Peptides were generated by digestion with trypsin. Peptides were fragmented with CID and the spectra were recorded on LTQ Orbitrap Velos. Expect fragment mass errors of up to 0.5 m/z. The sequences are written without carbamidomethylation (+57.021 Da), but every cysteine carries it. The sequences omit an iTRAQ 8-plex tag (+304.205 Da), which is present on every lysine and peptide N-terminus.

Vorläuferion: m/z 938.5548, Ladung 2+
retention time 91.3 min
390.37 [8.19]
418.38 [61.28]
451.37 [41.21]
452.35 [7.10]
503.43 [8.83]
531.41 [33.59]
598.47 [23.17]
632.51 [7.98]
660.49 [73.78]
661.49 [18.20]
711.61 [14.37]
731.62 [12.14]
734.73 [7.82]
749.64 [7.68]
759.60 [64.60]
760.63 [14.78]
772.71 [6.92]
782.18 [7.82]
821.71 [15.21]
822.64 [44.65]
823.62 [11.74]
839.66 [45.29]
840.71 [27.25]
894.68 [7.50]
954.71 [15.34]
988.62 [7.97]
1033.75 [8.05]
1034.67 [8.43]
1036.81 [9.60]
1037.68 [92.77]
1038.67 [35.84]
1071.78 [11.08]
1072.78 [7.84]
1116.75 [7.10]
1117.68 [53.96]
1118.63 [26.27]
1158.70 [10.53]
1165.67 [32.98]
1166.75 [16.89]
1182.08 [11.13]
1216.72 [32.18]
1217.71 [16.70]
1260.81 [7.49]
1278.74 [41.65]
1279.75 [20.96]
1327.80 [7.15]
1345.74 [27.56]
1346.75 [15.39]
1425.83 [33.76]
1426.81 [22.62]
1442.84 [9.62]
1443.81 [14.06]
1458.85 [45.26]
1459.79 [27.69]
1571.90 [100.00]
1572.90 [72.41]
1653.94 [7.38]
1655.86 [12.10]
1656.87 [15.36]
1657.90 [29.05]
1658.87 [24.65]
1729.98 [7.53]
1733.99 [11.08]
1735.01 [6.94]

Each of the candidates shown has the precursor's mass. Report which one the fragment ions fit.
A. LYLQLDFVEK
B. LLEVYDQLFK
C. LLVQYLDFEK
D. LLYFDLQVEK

B. Ion types: b and y; matched: 5 for A, 17 for B, 8 for C and 6 for D.

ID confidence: 99%
Annotation:
mz,ion
1037.68,b6
660.49,b3
759.60,b4
418.38,b1
1117.68,y6
839.66,y4
1458.85,y9
1278.74,b8
451.37,y1
1038.67,b6 iso1
1425.83,b9
531.41,b2
1165.67,b7
1216.72,y7
1459.79,y9 iso1
1345.74,y8
840.71,y4 iso1
1118.63,y6 iso1
598.47,y2
1426.81,b9 iso1
1279.75,b8 iso1
661.49,b3 iso1
1166.75,b7 iso1
1217.71,y7 iso1
1346.75,y8 iso1
954.71,y5
760.63,b4 iso1
711.61,y3
731.62,a4
503.43,a2
390.37,a1
632.51,a3
894.68,a5
1260.81,b8-18
1327.80,y8-18
452.35,y1 iso1